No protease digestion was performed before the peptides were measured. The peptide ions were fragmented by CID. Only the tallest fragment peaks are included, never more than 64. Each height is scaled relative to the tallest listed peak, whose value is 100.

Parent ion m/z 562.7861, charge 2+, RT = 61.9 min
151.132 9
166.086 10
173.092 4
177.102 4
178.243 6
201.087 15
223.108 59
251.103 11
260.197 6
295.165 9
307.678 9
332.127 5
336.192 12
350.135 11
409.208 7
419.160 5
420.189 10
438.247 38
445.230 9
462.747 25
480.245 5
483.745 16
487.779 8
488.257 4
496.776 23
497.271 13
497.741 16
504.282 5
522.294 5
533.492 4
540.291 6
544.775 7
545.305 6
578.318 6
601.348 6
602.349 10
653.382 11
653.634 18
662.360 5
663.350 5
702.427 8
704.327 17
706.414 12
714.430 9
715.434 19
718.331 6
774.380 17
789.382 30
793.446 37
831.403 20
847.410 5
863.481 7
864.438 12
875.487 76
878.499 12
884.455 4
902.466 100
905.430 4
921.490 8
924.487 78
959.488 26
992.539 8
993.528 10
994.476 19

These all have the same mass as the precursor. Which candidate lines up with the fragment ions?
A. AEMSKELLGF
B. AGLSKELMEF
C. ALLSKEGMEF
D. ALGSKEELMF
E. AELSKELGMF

Candidate A.

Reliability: 99%
Marked peaks: y(1)+ at 166.086 | a(2)+ at 173.092 | b(2)+ at 201.087 | y(2)+ at 223.108 | b(3)+ at 332.127 | y(3)+ at 336.192 | b(4)+ at 419.160 | y(8)++ at 462.747 | b(9)++ at 480.245 | y(5)+ at 578.318 | y(6)+ at 706.414 | b(7)+ at 789.382 | y(7)+ at 793.446 | b(8)-H2O+ at 884.455 | b(8)+ at 902.466 | y(8)+ at 924.487 | b(9)+ at 959.488
Further peaks fit a co-eluting peptide: GEYPSGINTW/2 at m/z 562.26, with b(3)+ at 350.135 | y(3)+ at 420.189 | b(7)+ at 704.327 | y(7)+ at 774.380